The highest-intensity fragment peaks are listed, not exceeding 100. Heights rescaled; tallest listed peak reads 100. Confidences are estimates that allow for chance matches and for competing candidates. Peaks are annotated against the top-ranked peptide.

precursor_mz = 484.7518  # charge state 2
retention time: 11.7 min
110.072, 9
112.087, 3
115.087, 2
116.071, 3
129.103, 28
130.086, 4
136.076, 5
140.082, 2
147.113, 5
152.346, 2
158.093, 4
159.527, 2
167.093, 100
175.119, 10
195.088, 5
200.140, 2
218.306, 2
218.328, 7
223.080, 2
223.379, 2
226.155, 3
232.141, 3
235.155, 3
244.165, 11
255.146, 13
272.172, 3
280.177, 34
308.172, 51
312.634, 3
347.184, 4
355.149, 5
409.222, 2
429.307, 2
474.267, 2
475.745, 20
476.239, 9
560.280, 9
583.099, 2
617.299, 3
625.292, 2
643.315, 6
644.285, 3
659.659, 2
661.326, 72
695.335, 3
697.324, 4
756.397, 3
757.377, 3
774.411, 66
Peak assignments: {"y1 +R": 175.12, "y2 +P": 272.17, "y5 +SNS": 560.28, "y6 +T": 661.33, "y7 +L": 774.41, "b2 +H[+57.0215]L": 308.17, "b3 +T": 409.22, "b6 +SNS": 697.32, "y1-NH3": 158.09, "y2-NH3": 255.15, "y6-H2O": 643.32, "y7-H2O": 756.40, "a1": 167.09, "a2": 280.18, "precursor-H2O++": 475.75, "precursor-NH3++": 476.24, "imm H": 110.07, "imm R-NH3": 112.09}
Proposed sequence: H[+57.0215]LTSNSPR - likely, 80% / [+57.0215]-HLTSNSPR - long shot, 10%
Protein's organism: Homo sapiens

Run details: Source species: Homo sapiens. The peptides result from digestion with trypsin. Fragment spectra were generated by HCD and measured on Q Exactive.